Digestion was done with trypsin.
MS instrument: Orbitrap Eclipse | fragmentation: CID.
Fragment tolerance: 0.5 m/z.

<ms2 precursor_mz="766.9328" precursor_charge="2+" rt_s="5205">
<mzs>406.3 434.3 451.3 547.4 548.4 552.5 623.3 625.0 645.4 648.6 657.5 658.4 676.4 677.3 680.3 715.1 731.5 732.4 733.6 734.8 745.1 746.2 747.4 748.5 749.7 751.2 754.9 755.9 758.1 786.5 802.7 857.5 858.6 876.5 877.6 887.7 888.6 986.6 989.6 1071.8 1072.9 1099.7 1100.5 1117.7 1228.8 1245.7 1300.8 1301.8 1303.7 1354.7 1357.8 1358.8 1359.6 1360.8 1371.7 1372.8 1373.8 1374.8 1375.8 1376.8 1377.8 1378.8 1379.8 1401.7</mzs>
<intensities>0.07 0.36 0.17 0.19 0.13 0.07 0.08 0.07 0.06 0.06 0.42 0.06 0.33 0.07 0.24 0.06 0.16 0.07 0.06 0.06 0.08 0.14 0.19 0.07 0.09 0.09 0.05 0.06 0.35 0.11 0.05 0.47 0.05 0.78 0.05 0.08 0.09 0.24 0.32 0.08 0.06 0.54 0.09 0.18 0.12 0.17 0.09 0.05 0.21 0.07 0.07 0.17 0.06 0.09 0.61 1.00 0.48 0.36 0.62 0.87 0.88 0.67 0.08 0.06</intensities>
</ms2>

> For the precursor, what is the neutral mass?
The m/z less the proton mass (1.00728), all multiplied by 2, is 1531.851 Da.

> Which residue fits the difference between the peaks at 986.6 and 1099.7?
Gap: 113.1 | Match: leucine or isoleucine (L/I) | Residue mass: 113.1

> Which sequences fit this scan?
#1 (tmtpro)-ELEAEIQQLR [near certain]

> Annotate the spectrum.
y_5: 657.5
y_6: 786.5
y_7: 857.5
y_8: 986.6
y_9: 1099.7
b_1: 434.3
b_2: 547.4
b_3: 676.4
b_4: 747.4
b_5: 876.5
b_6: 989.6
b_7: 1117.7
b_8: 1245.7
b_9: 1358.8
a_1: 406.3
a_3: 648.6
p-18^2: 758.1
b_3 13C: 677.3
b_4 13C: 748.5
b_5 13C: 877.6
b_9 13C: 1359.6

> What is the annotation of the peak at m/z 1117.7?
The signal at m/z 1117.7 corresponds to b_7, namely the first 7 residues (ELEAEIQ), charge 1+.

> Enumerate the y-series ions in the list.
y5, y6, y7, y8 and y9.

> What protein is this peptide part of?
Protein diaphanous homolog 2 (DIAPH2, O60879), residues 527 to 536.